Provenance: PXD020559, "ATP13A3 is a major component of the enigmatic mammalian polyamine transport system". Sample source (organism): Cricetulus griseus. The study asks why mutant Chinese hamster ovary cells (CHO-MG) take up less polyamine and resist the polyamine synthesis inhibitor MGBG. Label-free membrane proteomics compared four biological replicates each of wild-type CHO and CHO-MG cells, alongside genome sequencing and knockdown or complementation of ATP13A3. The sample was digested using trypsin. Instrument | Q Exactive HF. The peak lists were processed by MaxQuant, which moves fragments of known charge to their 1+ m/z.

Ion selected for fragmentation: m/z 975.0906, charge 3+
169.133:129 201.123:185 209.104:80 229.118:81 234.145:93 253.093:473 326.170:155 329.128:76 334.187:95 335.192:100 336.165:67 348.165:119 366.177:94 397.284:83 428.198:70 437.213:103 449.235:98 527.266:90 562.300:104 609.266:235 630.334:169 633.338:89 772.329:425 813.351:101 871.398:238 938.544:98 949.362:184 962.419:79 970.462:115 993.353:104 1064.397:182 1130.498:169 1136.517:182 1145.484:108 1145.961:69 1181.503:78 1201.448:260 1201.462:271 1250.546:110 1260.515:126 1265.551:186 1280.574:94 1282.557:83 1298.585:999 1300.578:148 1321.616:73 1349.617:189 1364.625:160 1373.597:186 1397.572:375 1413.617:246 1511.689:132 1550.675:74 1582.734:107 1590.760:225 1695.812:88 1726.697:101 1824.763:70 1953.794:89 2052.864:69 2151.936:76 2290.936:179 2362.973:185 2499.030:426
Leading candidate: DLPVHAC(cam)SYC(cam)GIHDPAC(cam)VVYC(cam)NTSK (very high)
Precursor error: -2.0 ppm
Matched intensity: 57%
Order not fixed by the main ion series: D1-L2, C7-G11, P15-A16, S24-K25
Assigned peaks:
201.123 → a2
209.104 → internal HA
229.118 → b2
234.145 → y2
253.093 → internal HD
326.170 → b3
329.128 → internal PAC(cam)
334.187 → internal PVH
335.192 → y3
366.177 → internal IHD
428.198 → internal PAC(cam)V
449.235 → y4
527.266 → internal PAC(cam)VV
562.300 → b5
609.266 → y5
633.338 → b6
772.329 → y6
813.351 → b14²⁺
871.398 → y7
970.462 → y8
1130.498 → y9
1145.961 → y19²⁺
1260.515 → b11
1280.574 → y11-H2O
1298.585 → y11
1373.597 → b12
1413.617 → y12
1550.675 → y13
1953.794 → b17
2052.864 → b18
2151.936 → b19
2290.936 → y19
2499.030 → y21